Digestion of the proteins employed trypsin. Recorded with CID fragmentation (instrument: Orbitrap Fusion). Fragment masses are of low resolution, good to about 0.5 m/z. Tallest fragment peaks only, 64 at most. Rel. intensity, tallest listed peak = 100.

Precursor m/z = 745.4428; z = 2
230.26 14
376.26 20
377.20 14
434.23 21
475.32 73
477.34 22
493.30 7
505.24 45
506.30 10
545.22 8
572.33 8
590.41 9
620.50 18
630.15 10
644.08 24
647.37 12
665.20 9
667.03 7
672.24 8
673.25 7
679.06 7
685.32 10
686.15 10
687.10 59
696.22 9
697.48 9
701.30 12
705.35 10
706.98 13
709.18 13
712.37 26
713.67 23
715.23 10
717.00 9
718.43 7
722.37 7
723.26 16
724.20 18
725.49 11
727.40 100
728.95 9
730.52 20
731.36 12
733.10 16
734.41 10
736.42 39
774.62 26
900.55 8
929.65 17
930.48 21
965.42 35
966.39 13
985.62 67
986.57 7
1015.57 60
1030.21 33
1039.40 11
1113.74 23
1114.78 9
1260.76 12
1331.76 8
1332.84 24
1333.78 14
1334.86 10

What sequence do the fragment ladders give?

Precursor at m/z 745.4428 and 2+, hence neutral mass 1488.871 Da.

Take water plus a proton (19.018) as the start and read the y series from the C-terminus:
y1 376.26: +357.24 = K(+229.16)
y2 475.32: +99.06 = V
y3 590.41: +115.09 = D
y(n) 985.62: +395.21 = a gap (residues unknown)
y(n) 1113.74: +128.12 = maybe Q, or A + G; order not shown
Difference between MH+ and the last y ion: 376.14 = F with the terminal +229.16

The b series is read from the N-terminus and starts from a proton (1.007):
b1 377.20: +376.19 = F with the terminal +229.16
b2 434.23: +57.03 = G
b3 505.24: +71.01 = A
b5 730.52: +225.28 = maybe P + Q; order not shown
b(n) 900.55: +170.03 = maybe A + V, or G + L/I; order not shown
b(n) 1015.57: +115.02 = D
Gap from the last b ion to MH+ - H2O: 456.30 = maybe K(+229.16) + V; order not shown

The steps fix [+229.1629]-FGA[gap 225.28][gap 170.03]DVK[+229.1629], where a mass stands for residues that they leave open.

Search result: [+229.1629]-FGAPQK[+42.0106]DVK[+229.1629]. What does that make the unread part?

PQ weighs 225.111, for the gap of 225.28.
K[+42.0106] weighs 170.106, for the gap of 170.03.
Peptide mass: 1488.871 Da (calculated).

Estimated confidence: confident
Marked peaks: 376.26 (y1), 377.20 (b1), 434.23 (b2), 475.32 (y2), 477.34 (a3), 493.30 (y6++), 505.24 (b3), 506.30 (b3 iso1), 572.33 (y3-H2O), 590.41 (y3), 712.37 (b5-H2O), 730.52 (b5), 731.36 (b5 iso1), 736.42 (prec-H2O++), 900.55 (b6), 985.62 (y6), 986.57 (y6 iso1), 1015.57 (b7), 1113.74 (y8), 1114.78 (y8 iso1)